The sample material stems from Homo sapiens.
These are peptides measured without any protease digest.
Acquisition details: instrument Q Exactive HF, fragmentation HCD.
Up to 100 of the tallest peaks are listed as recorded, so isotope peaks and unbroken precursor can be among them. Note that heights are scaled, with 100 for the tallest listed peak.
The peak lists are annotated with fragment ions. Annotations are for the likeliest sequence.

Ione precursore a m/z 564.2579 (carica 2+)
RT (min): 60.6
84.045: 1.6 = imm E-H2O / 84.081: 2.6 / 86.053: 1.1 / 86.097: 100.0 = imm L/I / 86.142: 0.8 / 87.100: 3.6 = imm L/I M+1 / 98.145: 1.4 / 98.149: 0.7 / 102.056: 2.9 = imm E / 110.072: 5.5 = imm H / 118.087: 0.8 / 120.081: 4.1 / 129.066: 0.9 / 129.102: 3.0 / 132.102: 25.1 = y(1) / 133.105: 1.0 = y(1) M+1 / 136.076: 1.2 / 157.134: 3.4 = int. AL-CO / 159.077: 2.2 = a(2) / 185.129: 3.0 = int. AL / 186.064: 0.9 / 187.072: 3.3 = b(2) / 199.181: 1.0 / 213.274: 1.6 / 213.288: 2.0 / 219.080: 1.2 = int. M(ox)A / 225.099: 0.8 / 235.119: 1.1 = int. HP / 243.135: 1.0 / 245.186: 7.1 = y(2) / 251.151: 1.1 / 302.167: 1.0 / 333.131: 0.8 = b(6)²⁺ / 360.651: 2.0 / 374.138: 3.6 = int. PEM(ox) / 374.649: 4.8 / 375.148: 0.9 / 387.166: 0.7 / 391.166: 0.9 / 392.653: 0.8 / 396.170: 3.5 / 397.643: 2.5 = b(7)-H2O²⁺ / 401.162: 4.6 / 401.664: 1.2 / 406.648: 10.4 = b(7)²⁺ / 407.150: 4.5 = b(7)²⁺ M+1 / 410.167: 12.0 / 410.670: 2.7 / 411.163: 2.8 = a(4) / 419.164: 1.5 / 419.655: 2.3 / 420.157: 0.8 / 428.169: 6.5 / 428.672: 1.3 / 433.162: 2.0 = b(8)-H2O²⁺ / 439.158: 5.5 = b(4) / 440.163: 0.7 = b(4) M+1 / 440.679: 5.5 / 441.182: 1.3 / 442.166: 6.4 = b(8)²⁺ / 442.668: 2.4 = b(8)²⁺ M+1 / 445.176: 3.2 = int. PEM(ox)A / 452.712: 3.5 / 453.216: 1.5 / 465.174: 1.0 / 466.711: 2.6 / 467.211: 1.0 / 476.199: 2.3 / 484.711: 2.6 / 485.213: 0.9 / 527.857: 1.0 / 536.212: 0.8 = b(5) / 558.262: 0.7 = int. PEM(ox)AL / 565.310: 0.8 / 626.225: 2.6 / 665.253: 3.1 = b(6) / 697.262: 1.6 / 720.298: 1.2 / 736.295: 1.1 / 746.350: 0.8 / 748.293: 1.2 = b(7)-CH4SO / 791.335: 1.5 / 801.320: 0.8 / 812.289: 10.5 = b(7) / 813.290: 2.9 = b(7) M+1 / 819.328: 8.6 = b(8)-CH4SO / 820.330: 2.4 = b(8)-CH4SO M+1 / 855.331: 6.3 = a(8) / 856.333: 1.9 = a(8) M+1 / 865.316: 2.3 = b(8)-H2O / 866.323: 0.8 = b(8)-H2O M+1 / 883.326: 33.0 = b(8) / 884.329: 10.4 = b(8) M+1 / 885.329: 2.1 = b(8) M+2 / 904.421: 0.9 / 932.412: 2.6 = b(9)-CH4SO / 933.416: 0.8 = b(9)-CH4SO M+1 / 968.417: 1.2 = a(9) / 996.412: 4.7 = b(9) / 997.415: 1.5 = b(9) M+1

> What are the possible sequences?
1. GEDHPEM(ox)ALL (99%)

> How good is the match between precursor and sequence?
m/z (calc) = 564.2555; error = +4.2 ppm.

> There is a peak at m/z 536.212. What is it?
m/z 536.212 represents b(5), namely the first 5 residues (GEDHP), charge 1+.

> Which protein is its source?
Clustered mitochondria protein homolog (CLUH, O75153), residues 1097 to 1106.

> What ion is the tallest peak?
The peak at m/z 86.097 comes from imm L/I, that is, the immonium ion of leucine or isoleucine.